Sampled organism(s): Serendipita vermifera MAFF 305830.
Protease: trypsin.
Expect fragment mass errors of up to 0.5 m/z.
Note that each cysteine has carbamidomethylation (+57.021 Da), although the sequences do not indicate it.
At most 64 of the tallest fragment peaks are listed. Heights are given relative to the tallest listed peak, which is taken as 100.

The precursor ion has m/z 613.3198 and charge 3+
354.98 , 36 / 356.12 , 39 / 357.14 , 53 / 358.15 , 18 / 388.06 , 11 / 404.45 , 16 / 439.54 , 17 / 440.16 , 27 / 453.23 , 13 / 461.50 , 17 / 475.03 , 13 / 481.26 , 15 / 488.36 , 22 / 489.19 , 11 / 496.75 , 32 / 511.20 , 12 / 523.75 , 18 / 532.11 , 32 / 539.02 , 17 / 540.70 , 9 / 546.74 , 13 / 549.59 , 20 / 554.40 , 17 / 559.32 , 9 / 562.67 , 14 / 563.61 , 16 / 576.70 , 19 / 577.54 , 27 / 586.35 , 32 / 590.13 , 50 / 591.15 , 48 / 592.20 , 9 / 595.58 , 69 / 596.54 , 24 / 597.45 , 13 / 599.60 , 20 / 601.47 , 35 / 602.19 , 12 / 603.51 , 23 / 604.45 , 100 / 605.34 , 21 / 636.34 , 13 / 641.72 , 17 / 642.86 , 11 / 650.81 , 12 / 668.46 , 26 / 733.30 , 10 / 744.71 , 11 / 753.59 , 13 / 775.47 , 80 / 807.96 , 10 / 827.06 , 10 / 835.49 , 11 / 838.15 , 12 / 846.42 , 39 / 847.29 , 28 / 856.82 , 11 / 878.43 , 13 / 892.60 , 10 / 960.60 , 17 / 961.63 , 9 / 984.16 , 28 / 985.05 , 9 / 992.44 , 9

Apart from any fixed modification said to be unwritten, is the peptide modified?
No modification to report.

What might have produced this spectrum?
{"APQYHAPINAGQTVGWK": "confident"}

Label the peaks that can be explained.
- 775.47: y7
- 960.60: y9 +NA
- 835.49: y15++
- 668.46: b6
- 878.43: b8 +PI
- 992.44: b9 +N
- 496.75: b9++
- 532.11: b10++ +A
- 753.59: b15++
- 590.13: y5 or y16+++
- 846.42: y8 or b16++
- 961.63: y9 isotope